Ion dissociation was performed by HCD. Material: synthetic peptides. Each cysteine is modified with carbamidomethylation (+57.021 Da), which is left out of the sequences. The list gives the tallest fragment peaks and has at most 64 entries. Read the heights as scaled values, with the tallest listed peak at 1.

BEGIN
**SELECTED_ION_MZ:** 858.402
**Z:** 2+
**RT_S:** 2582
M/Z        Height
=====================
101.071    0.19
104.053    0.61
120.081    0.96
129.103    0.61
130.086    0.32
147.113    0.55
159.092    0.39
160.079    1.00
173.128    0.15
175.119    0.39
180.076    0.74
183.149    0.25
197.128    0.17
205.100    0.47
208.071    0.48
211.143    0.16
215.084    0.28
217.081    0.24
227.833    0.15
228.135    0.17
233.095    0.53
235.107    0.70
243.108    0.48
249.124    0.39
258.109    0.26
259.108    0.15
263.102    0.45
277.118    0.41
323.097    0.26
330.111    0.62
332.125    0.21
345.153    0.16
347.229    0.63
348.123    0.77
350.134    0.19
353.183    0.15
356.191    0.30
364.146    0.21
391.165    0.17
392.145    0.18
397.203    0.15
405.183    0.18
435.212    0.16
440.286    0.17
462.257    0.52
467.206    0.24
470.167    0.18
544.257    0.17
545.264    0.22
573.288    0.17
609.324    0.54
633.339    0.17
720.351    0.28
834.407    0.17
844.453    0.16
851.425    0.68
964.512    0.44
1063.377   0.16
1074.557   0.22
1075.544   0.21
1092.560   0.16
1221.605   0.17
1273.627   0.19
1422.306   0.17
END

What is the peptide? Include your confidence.
MTDFEQLNQFDSIK
Conf.: 0.99

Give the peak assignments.
120.081: immonium F; 348.123: b(3); 235.107: internal DF-CO; 851.425: y(7); 347.229: y(3); 330.111: b(3)-H2O; 104.053: immonium M; 129.103: y(1)-H2O; 147.113: y(1); 609.324: y(5); 233.095: b(2); 462.257: y(4); 243.108: internal NQ; 205.100: a(2); 263.102: internal DF; 964.512: y(8); 277.118: internal FE; 249.124: internal FE-CO; 130.086: y(1)-NH3; 356.191: internal QLN; 720.351: y(6)-NH3; 215.084: b(2)-H2O; 258.109: internal EQ; 217.081: internal TD; 1074.557: y(9)-H2O; 1075.544: y(9)-NH3; 332.125: internal FDS-H2O; 350.134: internal FDS; 101.071: immonium Q; 392.145: internal DFE; 228.135: internal LN; 834.407: y(7)-NH3; 1221.605: y(10); 1092.560: y(9); 259.108: internal FE-H2O

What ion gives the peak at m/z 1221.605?
What appears at m/z 1221.605 is y(10), namely the last 10 residues (EQLNQFDSIK), charge 1+.